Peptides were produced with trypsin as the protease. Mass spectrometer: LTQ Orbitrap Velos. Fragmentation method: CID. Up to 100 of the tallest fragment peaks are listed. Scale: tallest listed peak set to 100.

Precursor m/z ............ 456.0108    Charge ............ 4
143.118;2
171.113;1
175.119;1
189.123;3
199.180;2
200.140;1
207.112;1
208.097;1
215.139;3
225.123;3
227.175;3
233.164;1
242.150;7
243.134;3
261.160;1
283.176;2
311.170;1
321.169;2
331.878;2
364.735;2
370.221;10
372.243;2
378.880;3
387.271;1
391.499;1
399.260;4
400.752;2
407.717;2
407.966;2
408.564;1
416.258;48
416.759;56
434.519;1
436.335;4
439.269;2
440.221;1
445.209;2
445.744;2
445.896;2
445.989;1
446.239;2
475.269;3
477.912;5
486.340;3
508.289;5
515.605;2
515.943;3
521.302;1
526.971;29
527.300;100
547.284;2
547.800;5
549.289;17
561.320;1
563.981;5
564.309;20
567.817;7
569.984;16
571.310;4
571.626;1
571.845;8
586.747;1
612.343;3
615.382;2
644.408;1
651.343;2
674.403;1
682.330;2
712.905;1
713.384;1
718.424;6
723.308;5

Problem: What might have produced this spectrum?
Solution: LQGVSIN[Deamidated]DKHIEVIVR
Probability: 95%

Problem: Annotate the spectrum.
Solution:
175.119 y1
225.123 b2-NH3
242.150 b2
331.878 y8 3+
364.735 y6 2+
370.221 y9 3+
387.271 y3
408.564 y10 3+
445.896 b12 3+
475.269 y12 3+
486.340 y4
508.289 y13 3+
527.300 y14 3+
547.284 b10 2+
569.984 y15 3+
612.343 y10 2+
615.382 y5
713.384 b7

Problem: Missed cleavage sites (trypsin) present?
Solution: 1 missed: after K9.

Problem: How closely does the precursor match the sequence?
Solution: Theoretical m/z = 456.0112, thus error = -0.8 ppm.